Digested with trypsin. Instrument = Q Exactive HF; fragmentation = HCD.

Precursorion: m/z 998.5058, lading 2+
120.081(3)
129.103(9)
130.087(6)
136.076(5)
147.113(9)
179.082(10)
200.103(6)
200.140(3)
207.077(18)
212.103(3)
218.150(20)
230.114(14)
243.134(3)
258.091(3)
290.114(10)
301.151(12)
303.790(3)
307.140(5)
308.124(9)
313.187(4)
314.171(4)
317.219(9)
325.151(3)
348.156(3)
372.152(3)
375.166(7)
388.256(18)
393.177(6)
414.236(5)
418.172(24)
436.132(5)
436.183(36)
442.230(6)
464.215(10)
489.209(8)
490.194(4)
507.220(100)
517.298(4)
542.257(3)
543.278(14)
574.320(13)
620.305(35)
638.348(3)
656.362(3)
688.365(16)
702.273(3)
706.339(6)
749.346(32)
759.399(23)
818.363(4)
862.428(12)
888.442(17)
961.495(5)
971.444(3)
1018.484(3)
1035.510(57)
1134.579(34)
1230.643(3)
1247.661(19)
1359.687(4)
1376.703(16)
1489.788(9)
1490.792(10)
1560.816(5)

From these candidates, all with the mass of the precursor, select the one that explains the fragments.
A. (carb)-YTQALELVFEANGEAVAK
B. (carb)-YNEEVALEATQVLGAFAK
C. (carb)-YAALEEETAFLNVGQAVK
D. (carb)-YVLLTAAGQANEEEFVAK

A, which is (carb)-YTQALELVFEANGEAVAK. Ion matches (b and y): 23 for A, 3 for B, 4 for C and 4 for D.

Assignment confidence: highly likely
Peak labels:
- immonium F, 120.081
- y1-H2O, 129.103
- y1-NH3, 130.087
- immonium Y, 136.076
- y1, 147.113
- a1, 179.082
- internal QA, 200.103
- y2-H2O, 200.140
- b1, 207.077
- internal TQ-H2O, 212.103
- y2, 218.150
- internal TQ, 230.114
- internal LE, 243.134
- b2-H2O, 290.114
- internal TQA, 301.151
- b2, 308.124
- internal QAL, 313.187
- internal ALE, 314.171
- y3, 317.219
- internal FEA, 348.156
- internal EANG, 372.152
- y4, 388.256
- internal TQAL, 414.236
- b3-H2O, 418.172
- b3, 436.183
- internal QALE, 442.230
- b4-H2O, 489.209
- b4-NH3, 490.194
- b4, 507.220
- y5, 517.298
- y6, 574.320
- b5, 620.305
- y7, 688.365
- b6, 749.346
- y8, 759.399
- b7, 862.428
- y9, 888.442
- b8, 961.495
- y10-NH3, 1018.484
- y10, 1035.510
- y11, 1134.579
- y12-NH3, 1230.643
- y12, 1247.661
- y13-NH3, 1359.687
- y13, 1376.703
- y14, 1489.788
- y14 isotope, 1490.792
- y15, 1560.816